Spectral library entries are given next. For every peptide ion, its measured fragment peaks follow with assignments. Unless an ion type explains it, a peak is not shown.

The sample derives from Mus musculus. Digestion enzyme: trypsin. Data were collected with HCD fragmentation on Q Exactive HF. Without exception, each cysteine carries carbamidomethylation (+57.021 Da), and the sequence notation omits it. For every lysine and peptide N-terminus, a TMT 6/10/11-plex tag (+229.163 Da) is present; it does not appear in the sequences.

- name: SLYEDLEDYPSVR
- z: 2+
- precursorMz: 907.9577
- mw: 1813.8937
# m/z Int. Annotation
136.076 22 imm(Y)
157.097 2 PS-CO internal
158.092 9 y1-NH3
167.082 7 PS-H2O internal
175.119 33 y1
185.092 7 PS internal
230.170 43 whole tag
233.129 2 YP-CO internal
243.134 2 LE internal
245.077 2 ED internal
257.161 7 y2-NH3
261.124 3 YP internal
266.150 3 PSV-H2O internal
274.187 2 y2
284.160 3 PSV internal
289.207 13 a1
293.113 2 YE internal
317.202 34 b1
344.193 3 y3-NH3
348.155 2 YPS internal
358.161 3 EDL internal
361.218 2 y3
402.291 14 a2
408.140 7 YED internal
430.286 18 b2
441.245 18 y4-NH3
458.272 16 y4
565.355 8 a3
593.349 12 b3
603.324 3 y5-H2O
604.308 12 y5-NH3
621.335 100 y5
694.400 2 a4
722.392 10 b4
736.361 7 y6
837.419 35 b5
950.502 9 b6
978.488 12 y8
1079.545 2 b7
1093.516 2 y9
1176.560 2 b8-H2O
1194.571 20 b8
$$$$
P(correct): 0.99

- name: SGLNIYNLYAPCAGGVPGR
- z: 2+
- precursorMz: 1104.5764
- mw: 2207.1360
# m/z Int. Annotation
136.076 9 imm(Y)
155.082 8 PG internal
175.119 28 y1
230.170 73 whole tag
258.091 19 PC internal
289.208 11 a1
312.166 42 y3-NH3
317.202 12 b1
329.193 49 y3
374.223 45 b2
391.197 7 NIY internal
443.172 10 PCAGG internal
459.314 21 a3
487.307 14 b3
542.239 13 PCAGGV internal
542.306 8 y6
573.356 9 a4
601.351 100 b4
613.342 6 y7
686.440 21 a5
714.434 41 b5
870.426 39 y9
877.496 10 b6
941.460 12 y10
991.542 45 b7
1217.606 12 y12
1267.686 10 b9
1331.645 12 y13
1338.716 6 b10
1494.716 11 y14
$$$$
P(correct): 0.99

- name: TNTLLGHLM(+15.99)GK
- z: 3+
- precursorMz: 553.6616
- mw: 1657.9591
# m/z Int. Annotation
167.093 33 GH-CO internal
195.088 25 GH internal
216.098 3 NT internal
223.155 14 HL-CO internal
230.170 52 whole tag
251.151 10 HL internal
303.223 3 a1
308.171 10 LGH internal
331.217 10 b1
376.275 13 y1
433.297 53 y2
445.260 16 b2
483.782 7 b7++
516.334 100 y3-CH4SO
518.313 17 a3
528.298 11 b3-H2O
546.308 82 b3
580.333 14 y3
629.419 50 y4-CH4SO
631.398 24 a4
641.383 7 b4-H2O
659.393 79 b4
693.416 5 y4
744.482 10 a5
766.477 4 y5-CH4SO
772.477 53 b5
801.502 4 a6
823.498 9 y6-CH4SO
829.498 88 b6
$$$$
P(correct): 0.99

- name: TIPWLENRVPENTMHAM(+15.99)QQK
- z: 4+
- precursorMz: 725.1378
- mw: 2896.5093
# m/z Int. Annotation
181.109 10 HA-CO internal
199.108 7 PE-CO internal
209.103 22 HA internal
227.103 8 PE internal
230.170 89 whole tag
256.144 7 PW-CO internal
284.140 10 PW internal
303.223 11 a1
331.218 70 b1
341.145 7 PEN internal
376.276 56 y1
416.306 19 a2
426.291 9 b2-H2O
442.193 8 PENT internal
444.302 100 b2
487.308 12 y2-NH3
504.334 43 y2
615.366 29 y3-NH3
620.356 8 b8++
632.393 33 y3
669.891 12 b9++
699.441 7 a4
715.430 60 y4-CH4SO
727.435 23 b4
779.428 7 y4
782.938 10 b11++
786.468 41 y5-CH4SO
839.960 18 b12++
890.482 16 b13++
890.985 26 b13++ isotope
923.525 9 y6-CH4SO
956.005 8 b14++
956.503 11 b14++ isotope
969.560 12 b6
$$$$
P(correct): 0.95